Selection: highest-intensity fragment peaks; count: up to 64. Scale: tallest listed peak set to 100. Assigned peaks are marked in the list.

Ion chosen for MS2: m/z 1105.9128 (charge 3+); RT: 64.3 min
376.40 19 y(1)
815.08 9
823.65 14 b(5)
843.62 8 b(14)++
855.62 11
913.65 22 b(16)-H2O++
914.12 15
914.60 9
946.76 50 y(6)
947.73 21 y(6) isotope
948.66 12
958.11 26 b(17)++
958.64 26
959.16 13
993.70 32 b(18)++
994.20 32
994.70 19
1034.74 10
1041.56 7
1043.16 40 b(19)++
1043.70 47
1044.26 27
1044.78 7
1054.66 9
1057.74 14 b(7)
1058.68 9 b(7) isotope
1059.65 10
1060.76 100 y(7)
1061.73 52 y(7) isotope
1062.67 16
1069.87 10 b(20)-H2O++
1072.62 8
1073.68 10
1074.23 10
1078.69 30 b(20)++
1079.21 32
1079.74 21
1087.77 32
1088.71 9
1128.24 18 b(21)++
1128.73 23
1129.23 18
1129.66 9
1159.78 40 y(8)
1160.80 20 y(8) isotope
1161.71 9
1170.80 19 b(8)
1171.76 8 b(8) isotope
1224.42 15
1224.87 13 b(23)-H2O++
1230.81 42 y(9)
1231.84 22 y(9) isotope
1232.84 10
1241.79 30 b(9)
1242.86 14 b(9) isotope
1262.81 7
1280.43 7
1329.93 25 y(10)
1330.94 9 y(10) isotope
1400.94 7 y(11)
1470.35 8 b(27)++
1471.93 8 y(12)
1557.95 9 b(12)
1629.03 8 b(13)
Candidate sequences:
1. [TMT6plex]-SPFYVSFLAGC[Carbamidomethyl]VAGSAAAVAVNPC[Carbamidomethyl]DVVK[TMT6plex] selected as M+1, 90%
Formula: C144[13C]8H238N34[15N]2O42S2
Calculated monoisotopic mass: 3313.7245 Da
Cleavages seen: 15 of 27
Protein match: Mitochondrial glutamate carrier 1 (Slc25a22, Q9D6M3)
Residues: 223-250
Order taken from the database: S1-V5, S6-F7, G10-V12, S15-A16, P23-V27

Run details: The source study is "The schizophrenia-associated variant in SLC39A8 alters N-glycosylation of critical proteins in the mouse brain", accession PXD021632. The sample was sourced from Mus musculus. Recorded for this sample: material: cerebral cortex; time: adult; extract: N-glycopeptides (HILIC and multi-lectin enrichment, PNGase F deglycosylated); fraction: 15. Proteolytic enzyme: trypsin. Instrument and fragmentation method: Orbitrap Fusion Lumos, CID. Fragments were measured at unit resolution, so match them within 0.5 m/z.